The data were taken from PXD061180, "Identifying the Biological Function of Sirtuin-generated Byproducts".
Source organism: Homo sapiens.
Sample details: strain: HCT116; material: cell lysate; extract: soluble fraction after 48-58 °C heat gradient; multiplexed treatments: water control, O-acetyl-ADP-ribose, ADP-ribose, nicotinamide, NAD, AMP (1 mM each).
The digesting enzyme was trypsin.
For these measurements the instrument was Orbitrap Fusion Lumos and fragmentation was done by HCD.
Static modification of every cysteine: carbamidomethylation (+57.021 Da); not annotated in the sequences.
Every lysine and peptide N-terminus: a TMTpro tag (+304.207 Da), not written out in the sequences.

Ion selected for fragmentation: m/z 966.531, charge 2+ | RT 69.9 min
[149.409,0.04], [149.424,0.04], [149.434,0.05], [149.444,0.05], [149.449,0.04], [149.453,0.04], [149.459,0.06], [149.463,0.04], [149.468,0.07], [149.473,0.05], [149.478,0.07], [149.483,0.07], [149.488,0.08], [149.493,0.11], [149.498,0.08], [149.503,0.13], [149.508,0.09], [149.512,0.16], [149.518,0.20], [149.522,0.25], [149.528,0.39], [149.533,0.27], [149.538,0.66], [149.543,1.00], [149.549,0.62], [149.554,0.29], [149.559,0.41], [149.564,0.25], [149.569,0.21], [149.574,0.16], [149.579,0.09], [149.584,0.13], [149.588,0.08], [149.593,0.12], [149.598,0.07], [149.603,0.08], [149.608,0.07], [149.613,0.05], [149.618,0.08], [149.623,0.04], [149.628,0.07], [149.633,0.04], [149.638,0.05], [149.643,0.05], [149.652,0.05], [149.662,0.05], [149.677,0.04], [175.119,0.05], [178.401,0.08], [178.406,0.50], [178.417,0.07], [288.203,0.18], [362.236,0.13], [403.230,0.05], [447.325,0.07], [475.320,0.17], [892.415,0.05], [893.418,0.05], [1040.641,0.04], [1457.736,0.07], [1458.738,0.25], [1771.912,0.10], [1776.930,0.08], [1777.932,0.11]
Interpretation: GIPAGINIPNYDDLR
Confidence in the match: more likely than not
Measured neutral mass: 1931.047 Da
Ion assignments:
288.203 y(2)
475.320 b(2)
362.236 b(1)
447.325 a(2)
1457.736 y(13)
175.119 y(1)
893.418 y(7) 13C
403.230 y(3)
892.415 y(7)
1040.641 b(8)